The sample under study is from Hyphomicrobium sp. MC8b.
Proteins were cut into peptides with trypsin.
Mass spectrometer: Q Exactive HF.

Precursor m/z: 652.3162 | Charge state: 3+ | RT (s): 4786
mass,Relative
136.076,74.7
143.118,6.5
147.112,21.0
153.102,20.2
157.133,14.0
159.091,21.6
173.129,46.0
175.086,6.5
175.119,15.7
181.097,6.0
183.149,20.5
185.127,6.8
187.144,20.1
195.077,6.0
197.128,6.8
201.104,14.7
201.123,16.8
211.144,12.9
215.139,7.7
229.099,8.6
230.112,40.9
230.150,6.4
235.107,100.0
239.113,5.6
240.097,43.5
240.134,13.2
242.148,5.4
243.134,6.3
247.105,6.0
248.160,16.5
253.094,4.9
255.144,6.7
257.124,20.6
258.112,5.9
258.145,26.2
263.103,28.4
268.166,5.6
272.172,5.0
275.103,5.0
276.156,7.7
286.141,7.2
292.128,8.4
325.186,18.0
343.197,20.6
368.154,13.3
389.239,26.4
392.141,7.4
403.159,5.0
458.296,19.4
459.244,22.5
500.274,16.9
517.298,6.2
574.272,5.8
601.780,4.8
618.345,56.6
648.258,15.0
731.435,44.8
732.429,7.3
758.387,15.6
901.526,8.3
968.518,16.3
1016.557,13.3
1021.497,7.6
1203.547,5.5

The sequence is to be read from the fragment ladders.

The precursor is at m/z 652.3162, its charge is 3+, and its neutral mass is 1953.927 Da.

In the y series, reading runs from the C-terminus and begins at water plus a proton (19.018):
y1 147.112: +128.094 = K
y2 276.156: +129.044 = E
y3 389.239: +113.083 = L/I
y4 517.298: +128.059 = Q
y5 618.345: +101.047 = T
y6 731.435: +113.090 = L/I
y8 901.526: +170.091 = a mass that would fit A + V, or G + L/I
y9 1016.557: +115.031 = D
Mass difference, last y ion to MH+: 938.38 = a stretch of undetermined residues

Reading from the N-terminal end, the b series starts at a proton (1.007):
b2 263.103: +262.096 = a mass that would fit D + F, or M + M
b3 392.141: +129.038 = E
b5 648.258: +256.117 = a mass that would fit Q + Q

The complement of y 1016.557 lies 291.13 from b 648.258: a mass that would fit Q + Y

Together the steps give <262.096>E<256.117><291.13>D<170.091>LTQLEK, with each open stretch written as its mass. Read L as L or I.

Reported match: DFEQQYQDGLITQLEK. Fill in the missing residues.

The gap of 262.096 is DF, calculated 262.095.
The gap of 256.117 is QQ, calculated 256.117.
The gap of 291.13 is YQ, calculated 291.122.
The gap of 170.091 is GL, calculated 170.106.
Calculated mass 1953.932 Da; observed 1953.927 Da.

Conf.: 0.99
Annotated peaks: a(2) at 235.107, immonium Y at 136.076, y(5) at 618.345, y(6) at 731.435, int. TQ at 230.112, b(2) at 263.103, y(3) at 389.239, y(2)-H2O at 258.145, y(1) at 147.112, int. ITQ at 343.197, int. QQ at 257.124, int. IT-CO at 187.144, int. ITQ-H2O at 325.186, y(4)-NH3 at 500.274, b(5) at 648.258, y(9) at 1016.557, int. QY at 292.128, y(8) at 901.526, y(2) at 276.156, int. IT at 215.139, b(3) at 392.141, int. DGL at 286.141, int. IT-H2O at 197.128, int. LE at 243.134, y(4) at 517.298, int. QL at 242.148